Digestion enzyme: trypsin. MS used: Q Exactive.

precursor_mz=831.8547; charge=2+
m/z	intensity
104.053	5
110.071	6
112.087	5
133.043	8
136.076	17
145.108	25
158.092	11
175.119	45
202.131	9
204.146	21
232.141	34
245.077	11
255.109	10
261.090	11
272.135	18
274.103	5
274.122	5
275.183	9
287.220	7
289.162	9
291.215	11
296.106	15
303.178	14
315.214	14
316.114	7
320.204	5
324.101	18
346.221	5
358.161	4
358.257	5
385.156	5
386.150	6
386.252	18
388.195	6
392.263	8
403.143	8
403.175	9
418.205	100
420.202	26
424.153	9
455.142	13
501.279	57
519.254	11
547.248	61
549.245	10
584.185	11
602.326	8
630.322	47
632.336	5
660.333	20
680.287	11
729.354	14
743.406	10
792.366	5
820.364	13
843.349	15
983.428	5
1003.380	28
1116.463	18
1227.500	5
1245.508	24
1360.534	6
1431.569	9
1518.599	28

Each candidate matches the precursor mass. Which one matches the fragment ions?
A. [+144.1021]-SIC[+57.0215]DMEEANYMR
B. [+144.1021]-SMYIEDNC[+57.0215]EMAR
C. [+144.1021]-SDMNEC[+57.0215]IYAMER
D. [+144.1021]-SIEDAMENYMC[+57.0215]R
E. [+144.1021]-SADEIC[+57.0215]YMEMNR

The answer is E. Matching b and y ions: 3 for A, 3 for B, 3 for C, 5 for D and 18 for E.

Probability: 0.99
Ion assignments: 104.053 -> imm. M, 112.087 -> imm. R-NH3, 133.043 -> imm. C(cam), 136.076 -> imm. Y, 145.108 -> intact tag, 158.092 -> y1-NH3+, 175.119 -> y1+, 204.146 -> a1+, 232.141 -> b1+, 245.077 -> DE internal, 261.090 -> ME internal, 272.135 -> y2-NH3+, 274.122 -> IC[+57.0215] internal, 275.183 -> a2+, 289.162 -> y2+, 296.106 -> C[+57.0215]Y-CO internal, 303.178 -> b2+, 316.114 -> ADE internal, 324.101 -> C[+57.0215]Y internal, 358.161 -> DEI internal, 403.175 -> y3-NH3+, 418.205 -> b3+, 420.202 -> y3+, 424.153 -> YME internal, 455.142 -> C[+57.0215]YM internal, 519.254 -> a4+, 547.248 -> b4+, 549.245 -> y4+, 584.185 -> C[+57.0215]YME internal, 632.336 -> a5+, 660.333 -> b5+, 680.287 -> y5+, 792.366 -> a6+, 820.364 -> b6+, 843.349 -> y6+, 983.428 -> b7+, 1003.380 -> y7+, 1116.463 -> y8+, 1227.500 -> y9-H2O+, 1245.508 -> y9+, 1360.534 -> y10+, 1431.569 -> y11+